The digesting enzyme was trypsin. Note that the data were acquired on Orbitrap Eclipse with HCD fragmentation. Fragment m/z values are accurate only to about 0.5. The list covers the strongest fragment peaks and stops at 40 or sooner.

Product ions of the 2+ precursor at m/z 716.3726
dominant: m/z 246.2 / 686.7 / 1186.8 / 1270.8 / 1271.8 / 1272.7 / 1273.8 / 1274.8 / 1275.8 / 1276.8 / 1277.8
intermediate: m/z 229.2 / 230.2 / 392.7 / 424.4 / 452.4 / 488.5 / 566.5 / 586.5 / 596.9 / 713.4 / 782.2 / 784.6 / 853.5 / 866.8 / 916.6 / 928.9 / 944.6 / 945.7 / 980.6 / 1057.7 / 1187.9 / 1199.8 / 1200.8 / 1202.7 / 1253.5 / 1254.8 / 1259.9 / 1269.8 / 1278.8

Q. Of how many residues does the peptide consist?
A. A total of 9 residues.

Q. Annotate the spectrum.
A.
- y2-NH3, 229.2
- y2, 246.2
- a1, 424.4
- b1, 452.4
- y4, 488.5
- b2, 566.5
- b3, 713.4
- b4, 784.6
- a5, 916.6
- b5, 944.6
- b5 iso1, 945.7
- y8, 980.6
- b6, 1057.7
- b7, 1186.8
- b7 iso1, 1187.9

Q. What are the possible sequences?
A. (tmtpro)-FNFAC(cam)LEAR
Chance of being right: 0.99